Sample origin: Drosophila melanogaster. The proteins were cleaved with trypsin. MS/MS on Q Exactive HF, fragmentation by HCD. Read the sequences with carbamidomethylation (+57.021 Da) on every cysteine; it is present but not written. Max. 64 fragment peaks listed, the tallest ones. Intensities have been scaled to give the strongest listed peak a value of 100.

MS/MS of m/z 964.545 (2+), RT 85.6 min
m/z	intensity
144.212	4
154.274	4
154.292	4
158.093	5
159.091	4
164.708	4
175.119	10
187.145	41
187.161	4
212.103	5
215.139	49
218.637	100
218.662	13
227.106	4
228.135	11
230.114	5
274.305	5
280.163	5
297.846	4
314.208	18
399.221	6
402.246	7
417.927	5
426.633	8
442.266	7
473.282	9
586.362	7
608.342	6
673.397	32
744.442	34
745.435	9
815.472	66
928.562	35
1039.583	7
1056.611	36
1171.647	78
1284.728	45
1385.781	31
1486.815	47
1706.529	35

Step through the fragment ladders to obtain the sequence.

The precursor is at m/z 964.545, its charge is 2+, and its neutral mass is 1927.075 Da.

y ions: C-terminus first, starting mass water plus a proton (19.018):
y1 175.119: +156.101 = R
y3 402.246: +227.127 = a gap that fits A + R, or L/I + N, or Q + V (order open)
y4 473.282: +71.036 = A
y5 586.362: +113.080 = L/I
y6 673.397: +87.035 = S
y7 744.442: +71.045 = A
y8 815.472: +71.030 = A
y9 928.562: +113.090 = L/I
y10 1056.611: +128.049 = Q
y11 1171.647: +115.036 = D
y12 1284.728: +113.081 = L/I
y13 1385.781: +101.053 = T
y14 1486.815: +101.034 = T
Mass difference, last y ion to MH+: 441.27 = a gap, not read here

b ladder from the N-terminus, baseline proton = 1.007:
b2 215.139: +214.132 = a gap that fits L/I + T (order open)
b3 314.208: +99.069 = V
b4 442.266: +128.058 = Q

What the steps support is (214.132 Da)VQTTLDQLAASLA(227.127 Da)R; they leave the rest open. L = Leu or Ile.

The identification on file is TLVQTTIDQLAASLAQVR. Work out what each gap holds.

TL weighs 214.132, for the gap of 214.132.
QV weighs 227.127, for the gap of 227.127.
Total: 1927.074 Da calculated, 1927.075 Da from the precursor.

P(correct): 99%
Peak identities: 175.119 (y1), 402.246 (y3), 473.282 (y4), 586.362 (y5), 673.397 (y6), 744.442 (y7), 815.472 (y8), 928.562 (y9), 1056.611 (y10), 1171.647 (y11), 1284.728 (y12), 1385.781 (y13), 1486.815 (y14), 215.139 (b2), 314.208 (b3), 442.266 (b4), 158.093 (y1-NH3), 1039.583 (y10-NH3), 187.145 (a2), 212.103 (internal QT-H2O), 228.135 (internal VQ), 230.114 (internal QT)